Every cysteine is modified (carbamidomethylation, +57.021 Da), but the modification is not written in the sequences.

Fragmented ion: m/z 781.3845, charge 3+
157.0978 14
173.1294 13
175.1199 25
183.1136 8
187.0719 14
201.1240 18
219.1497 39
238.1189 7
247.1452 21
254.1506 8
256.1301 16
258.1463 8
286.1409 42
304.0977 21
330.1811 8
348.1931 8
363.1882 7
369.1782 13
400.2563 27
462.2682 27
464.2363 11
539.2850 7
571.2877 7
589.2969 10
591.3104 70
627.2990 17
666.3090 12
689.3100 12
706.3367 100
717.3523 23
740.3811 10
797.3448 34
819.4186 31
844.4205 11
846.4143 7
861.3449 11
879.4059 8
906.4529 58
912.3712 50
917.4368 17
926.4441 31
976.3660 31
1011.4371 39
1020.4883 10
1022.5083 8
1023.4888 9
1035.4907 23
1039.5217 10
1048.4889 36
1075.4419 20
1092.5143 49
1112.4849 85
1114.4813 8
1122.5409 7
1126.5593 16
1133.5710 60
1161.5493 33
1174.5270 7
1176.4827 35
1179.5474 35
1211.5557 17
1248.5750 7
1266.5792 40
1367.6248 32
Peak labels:
175.1199 y1 +R
462.2682 y4 +STV
591.3104 y5 +E
706.3367 y6 +N[Deamidated]
819.4186 y7 +L
906.4529 y8 +S
1035.4907 y9 +E
1092.5143 y10 +G
1179.5474 y11 +S
1266.5792 y12 +S
1367.6248 y13 +T
1048.4889 y21 2+
247.1452 b2 +FV
348.1931 b3 +T
689.3100 y6-NH3
1161.5493 y11-H2O
1248.5750 y12-H2O
330.1811 b3-H2O
589.2969 b6-H2O
844.4205 b9-H2O
219.1497 a2
173.1294 internal VT-CO
183.1136 internal VT-H2O
187.0719 internal GE
201.1240 internal VT
238.1189 internal SPA-H2O
256.1301 internal SPA
286.1409 internal TSP
Proposed peptide: FVTATSPASLTSSGESLN[Deamidated]ESTVR
Estimated probability: 99%
Formula: C98H160N26O40; Calculated monoisotopic mass: 2341.1285 Da; From protein: 2-oxoglutarate dehydrogenase, mitochondrial (g.20848, A0A1B6EUW2)

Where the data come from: Sample details: organism: Cuerna striata; material: spermatostyles (pooled from several males); extract: SDS-PAGE gel slice, in-gel tryptic digest; fraction: gel slice 2. Proteolysis was carried out with trypsin. The measurements were made on Orbitrap Fusion Lumos.